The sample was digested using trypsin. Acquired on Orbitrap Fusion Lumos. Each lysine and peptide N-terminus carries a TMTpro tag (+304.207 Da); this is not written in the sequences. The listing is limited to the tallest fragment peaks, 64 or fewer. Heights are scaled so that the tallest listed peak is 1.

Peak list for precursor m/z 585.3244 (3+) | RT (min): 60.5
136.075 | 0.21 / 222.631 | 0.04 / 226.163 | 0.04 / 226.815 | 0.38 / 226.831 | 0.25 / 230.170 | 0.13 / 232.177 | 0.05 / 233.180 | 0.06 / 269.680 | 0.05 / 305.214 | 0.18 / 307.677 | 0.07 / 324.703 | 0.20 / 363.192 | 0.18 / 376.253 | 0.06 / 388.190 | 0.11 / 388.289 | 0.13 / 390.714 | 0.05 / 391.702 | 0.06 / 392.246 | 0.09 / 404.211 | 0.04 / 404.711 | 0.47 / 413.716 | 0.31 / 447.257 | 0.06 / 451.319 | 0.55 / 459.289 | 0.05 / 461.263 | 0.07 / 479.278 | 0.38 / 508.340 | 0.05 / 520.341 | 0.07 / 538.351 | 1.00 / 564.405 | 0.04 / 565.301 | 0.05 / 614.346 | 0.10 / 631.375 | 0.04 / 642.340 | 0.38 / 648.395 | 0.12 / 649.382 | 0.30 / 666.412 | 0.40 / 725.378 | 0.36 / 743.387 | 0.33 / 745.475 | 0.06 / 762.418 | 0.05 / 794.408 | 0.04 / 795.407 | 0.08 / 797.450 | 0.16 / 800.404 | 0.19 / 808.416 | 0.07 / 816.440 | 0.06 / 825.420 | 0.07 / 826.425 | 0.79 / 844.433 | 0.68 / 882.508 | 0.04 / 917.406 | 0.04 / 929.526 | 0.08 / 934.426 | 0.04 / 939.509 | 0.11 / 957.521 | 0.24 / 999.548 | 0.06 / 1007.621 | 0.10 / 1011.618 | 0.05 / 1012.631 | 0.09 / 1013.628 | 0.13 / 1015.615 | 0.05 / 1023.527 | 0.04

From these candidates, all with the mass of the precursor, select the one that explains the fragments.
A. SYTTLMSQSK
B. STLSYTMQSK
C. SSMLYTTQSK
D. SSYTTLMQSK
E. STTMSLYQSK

(D)
Number of matched b and y ions: 6 for A, 8 for B, 7 for C, 12 for D and 7 for E.

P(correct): 0.99
Labelled peaks: 538.35 = y2; 826.43 = b5-H2O; 844.43 = b5; 451.32 = y1; 666.41 = y3; 479.28 = b2; 642.34 = b3; 725.38 = b4-H2O; 743.39 = b4; 649.38 = y3-NH3; 957.52 = b6; 136.08 = imm. Y; 324.70 = y3-H2O(2+); 305.21 = whole tag; 797.45 = y4; 648.40 = y3-H2O; 939.51 = b6-H2O; 614.35 = a3; 392.25 = b1; 929.53 = a6; 461.26 = b2-H2O; 520.34 = y2-H2O; 816.44 = a5; 447.26 = y5-NH3(2+); 390.71 = y4-NH3(2+); 269.68 = y2(2+); 226.16 = y1(2+)